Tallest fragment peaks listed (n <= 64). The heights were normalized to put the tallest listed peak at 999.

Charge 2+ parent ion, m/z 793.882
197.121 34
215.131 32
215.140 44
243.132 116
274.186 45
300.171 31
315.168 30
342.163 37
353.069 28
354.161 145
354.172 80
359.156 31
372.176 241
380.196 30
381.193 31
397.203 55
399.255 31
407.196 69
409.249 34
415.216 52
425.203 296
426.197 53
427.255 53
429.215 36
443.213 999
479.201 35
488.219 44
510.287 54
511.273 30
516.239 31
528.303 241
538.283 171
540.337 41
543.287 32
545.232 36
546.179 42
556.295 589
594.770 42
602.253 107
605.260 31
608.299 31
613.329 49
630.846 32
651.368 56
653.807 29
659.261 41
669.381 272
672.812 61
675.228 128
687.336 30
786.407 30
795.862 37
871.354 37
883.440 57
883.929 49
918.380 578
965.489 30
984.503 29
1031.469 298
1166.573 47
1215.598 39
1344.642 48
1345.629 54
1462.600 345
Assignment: EIEAIIWEDDEPK, 0.99
Modifications: none
Chemical formula: C71H107N15O26
Explained intensity: 69%
Bond coverage: 6 of 12
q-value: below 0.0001
From protein: Lysine-specific permease (LYP1, P32487)
Species: Saccharomyces cerevisiae
Precursor neutral mass: 1585.749 Da
Fragment annotation: {"215.140": "a2", "243.132": "b2", "300.171": "internal IW", "354.161": "b3-H2O", "372.176": "b3", "415.216": "a4", "425.203": "b4-H2O", "427.255": "internal IEAI", "429.215": "internal IWE", "443.213": "b4", "516.239": "y8++", "528.303": "a5", "538.283": "b5-H2O", "546.179": "internal WEDD", "556.295": "b5", "608.299": "y10++", "651.368": "b6-H2O", "669.381": "b6", "672.812": "y11++", "918.380": "y7", "984.503": "b8", "1031.469": "y8", "1215.598": "y10", "1344.642": "y11", "1345.629": "y11 isotope"}

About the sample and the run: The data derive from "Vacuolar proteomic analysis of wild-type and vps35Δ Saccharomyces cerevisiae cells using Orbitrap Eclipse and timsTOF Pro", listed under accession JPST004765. Origin (species): Saccharomyces cerevisiae. Conditions of this sample: strain: BY4741; material: isolated vacuoles; genotype: vps35 deletion; time: stationary phase. enzyme=trypsin.